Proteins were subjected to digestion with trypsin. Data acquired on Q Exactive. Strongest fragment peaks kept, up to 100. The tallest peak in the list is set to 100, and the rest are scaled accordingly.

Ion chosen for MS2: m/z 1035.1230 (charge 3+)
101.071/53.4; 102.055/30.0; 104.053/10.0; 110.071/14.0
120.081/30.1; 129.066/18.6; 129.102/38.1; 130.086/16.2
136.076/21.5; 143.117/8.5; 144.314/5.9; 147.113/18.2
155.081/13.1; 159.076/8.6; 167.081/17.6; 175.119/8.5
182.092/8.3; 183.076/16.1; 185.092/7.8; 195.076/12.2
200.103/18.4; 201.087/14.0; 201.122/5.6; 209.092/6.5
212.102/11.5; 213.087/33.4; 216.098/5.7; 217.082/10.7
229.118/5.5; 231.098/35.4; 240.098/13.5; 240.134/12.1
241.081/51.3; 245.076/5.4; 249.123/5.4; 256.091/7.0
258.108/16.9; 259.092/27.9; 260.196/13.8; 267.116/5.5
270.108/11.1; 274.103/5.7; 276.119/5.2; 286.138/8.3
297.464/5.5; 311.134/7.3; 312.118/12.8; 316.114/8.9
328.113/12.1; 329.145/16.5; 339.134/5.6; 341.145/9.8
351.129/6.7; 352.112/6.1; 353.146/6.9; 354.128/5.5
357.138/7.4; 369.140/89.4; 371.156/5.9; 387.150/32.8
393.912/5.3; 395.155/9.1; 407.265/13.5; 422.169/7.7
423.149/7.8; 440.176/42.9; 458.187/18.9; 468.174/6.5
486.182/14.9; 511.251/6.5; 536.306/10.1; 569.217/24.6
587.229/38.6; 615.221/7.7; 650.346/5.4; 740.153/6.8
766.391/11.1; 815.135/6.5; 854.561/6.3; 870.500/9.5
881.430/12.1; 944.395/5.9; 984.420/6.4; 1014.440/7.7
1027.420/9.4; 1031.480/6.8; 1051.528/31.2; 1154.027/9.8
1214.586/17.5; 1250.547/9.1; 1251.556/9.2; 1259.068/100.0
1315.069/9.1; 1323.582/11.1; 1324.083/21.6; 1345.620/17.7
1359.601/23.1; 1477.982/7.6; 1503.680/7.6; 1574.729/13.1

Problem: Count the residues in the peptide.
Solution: 28 residues.

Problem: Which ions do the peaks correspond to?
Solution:
y1 147.113
y2 260.196
y3 407.265
y4 536.306
y6 766.391
y7 881.430
y9 1051.528
y10 1214.586
y11 1345.620
y14 1574.729
y23(2+) 1259.068
y24(2+) 1323.582
b2 259.092
b3 387.150
b4 458.187
b5 587.229
y1-H2O 129.102
y1-NH3 130.086
y23-NH3(2+) 1250.547
y24-NH3(2+) 1315.069
b2-H2O 241.081
b3-H2O 369.140
b4-H2O 440.176
b5-H2O 569.217
a1 102.055
a2 231.098
internal-GT 159.076
internal-AE-H2O 183.076
internal-PD-CO 185.092
internal-QA 200.103
internal-AE 201.087
internal-ID-CO 201.122
internal-PD 213.087
internal-TD 217.082
internal-ID 229.118
internal-EQ-H2O 240.098
internal-DE 245.076
internal-DGT-H2O 256.091
internal-EQ 258.108
internal-PDG 270.108
internal-DGT 274.103
internal-GID 286.138
internal-EQA-H2O 311.134
internal-DEA 316.114
internal-EQA 329.145
internal-PDGT 371.156
internal-PDGTD 486.182
internal-PDGTDE 615.221
imm(Q) 101.071
imm(M) 104.053
imm(F) 120.081
imm(Y) 136.076
y24(2+) isotope 1324.083

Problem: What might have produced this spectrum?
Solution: EEQAEPDGTDEAEKASAMYGIDTEEFLK
Assignment confidence: near certain, 99%